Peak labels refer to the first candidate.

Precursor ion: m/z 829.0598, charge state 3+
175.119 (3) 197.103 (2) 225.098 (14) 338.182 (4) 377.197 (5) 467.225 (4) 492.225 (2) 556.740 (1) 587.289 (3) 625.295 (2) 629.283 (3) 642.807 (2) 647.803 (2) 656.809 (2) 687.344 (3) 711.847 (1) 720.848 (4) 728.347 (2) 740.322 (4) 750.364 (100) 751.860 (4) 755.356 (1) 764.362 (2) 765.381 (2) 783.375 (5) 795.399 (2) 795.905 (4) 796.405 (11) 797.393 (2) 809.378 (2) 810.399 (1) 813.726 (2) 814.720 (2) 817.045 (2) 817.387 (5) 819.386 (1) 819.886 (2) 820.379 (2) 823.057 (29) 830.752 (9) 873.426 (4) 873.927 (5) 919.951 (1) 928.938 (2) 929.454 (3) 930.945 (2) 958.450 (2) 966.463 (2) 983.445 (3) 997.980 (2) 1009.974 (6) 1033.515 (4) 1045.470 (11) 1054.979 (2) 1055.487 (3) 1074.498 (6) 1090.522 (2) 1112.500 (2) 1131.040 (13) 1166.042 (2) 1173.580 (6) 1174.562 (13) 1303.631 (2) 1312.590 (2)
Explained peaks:
  175.12 y1 +R
  377.20 y3 +MA
  492.23 y4 +D
  629.28 y5 +H
  728.35 y6 +V
  958.45 y8 +ET
  1045.47 y9 +S
  1173.58 y10 +K
  587.29 y10^2+
  687.34 y12^2+ +SI
  751.86 y13^2+ +E
  809.38 y14^2+ +D
  873.43 y15^2+ +K
  930.95 y16^2+ +D
  966.46 y17^2+ +A
  1009.97 y18^2+ +S
  1074.50 y19^2+ +E
  1131.04 y20^2+ +I
  1174.56 y21^2+ +S
  783.38 y21^3+
  225.10 b2 +HS
  338.18 b3 +I
  467.23 b4 +E
  625.30 b6 +SA
  740.32 b7 +D
  983.45 b9 +KD
  1112.50 b10 +E
  556.74 b10^2+
  1312.59 b12 +SI
  656.81 b12^2+
  720.85 b13^2+ +K
  764.36 b14^2+ +S
  928.94 b17^2+ +ETV
  1054.98 b19^2+ +HD
  1166.04 y21-NH3^2+
  647.80 b12-H2O^2+
  711.85 b13-H2O^2+
  755.36 b14-H2O^2+
  819.89 b15-H2O^2+
  820.38 b15-NH3^2+
  919.95 b17-H2O^2+
  197.10 a2
  823.06 prec-H2O^3+
  873.93 y15^2+ iso1
  1055.49 b19^2+ iso1
Match: HSIESADKDESIKSETVHDMAR, probability 99%
Modified residues: none
Elemental formula: C101H165N31O40S
Theoretical neutral mass: 2484.1551 Da
Precursor mass error: +1.0 ppm
Bonds covered: 18 of 21
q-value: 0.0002

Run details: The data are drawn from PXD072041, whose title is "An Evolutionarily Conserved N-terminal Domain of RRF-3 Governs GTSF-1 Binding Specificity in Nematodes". The study's record names Caenorhabditis briggsae and Pristionchus pacificus. Sample conditions: material: whole animals (gravid adults); genotype: wild type; treatment: IgG control (rabbit IgG); time: adult; extract: immunoprecipitation. Digested with trypsin. Instrument and fragmentation method: Q Exactive Plus, HCD.